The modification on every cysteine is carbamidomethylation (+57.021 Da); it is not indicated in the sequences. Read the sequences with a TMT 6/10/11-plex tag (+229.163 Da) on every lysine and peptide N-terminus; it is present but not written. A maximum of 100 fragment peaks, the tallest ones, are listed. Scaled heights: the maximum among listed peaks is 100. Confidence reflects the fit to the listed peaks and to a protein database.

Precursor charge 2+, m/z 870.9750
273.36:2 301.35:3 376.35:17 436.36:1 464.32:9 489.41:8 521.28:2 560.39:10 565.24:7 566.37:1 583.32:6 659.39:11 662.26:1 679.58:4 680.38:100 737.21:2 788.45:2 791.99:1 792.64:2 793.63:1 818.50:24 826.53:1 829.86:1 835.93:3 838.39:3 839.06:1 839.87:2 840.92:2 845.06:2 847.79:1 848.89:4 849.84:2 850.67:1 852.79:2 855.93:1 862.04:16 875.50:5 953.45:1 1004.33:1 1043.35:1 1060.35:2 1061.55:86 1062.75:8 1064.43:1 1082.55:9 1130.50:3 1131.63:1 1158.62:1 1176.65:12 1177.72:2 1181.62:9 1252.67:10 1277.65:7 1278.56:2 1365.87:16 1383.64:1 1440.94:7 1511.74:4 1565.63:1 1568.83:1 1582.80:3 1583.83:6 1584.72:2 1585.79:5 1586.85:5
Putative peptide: AYTN[Deamidated]GESEVAIK [99%]
Modifications: deamidation on N4 | Formula: C71[13C]8H127N15[15N]2O26 | Calculated monoisotopic mass: 1739.9347 Da | Precursor mass error: +0.4 ppm | Intensity explained: 76% | Protein: Sodium/potassium/calcium exchanger 3 (Slc24a3, Q99PD7) | Protein's organism: Mus musculus | Precursor neutral mass: 1739.935 Da
Identified fragments:
b1+	301.35
y1+	376.35
b2+	464.32
y2+	489.41
y3+	560.39
b3+	565.24
b3+ iso1	566.37
y4+	659.39
b4+	680.38
a6+	838.39
precursor-H2O++	862.04
y6+	875.50
b7+	953.45
y8+	1061.55
y8+ iso1	1062.75
b8+	1082.55
y9+	1176.65
y9+ iso1	1177.72
b9+	1181.62
b10+	1252.67
y10+	1277.65
y10+ iso1	1278.56
b11+	1365.87
y11+	1440.94

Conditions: The sample was sourced from Mus musculus. Protease: trypsin. For these spectra the fragmentation method was CID. Fragment tolerance: 0.5 m/z.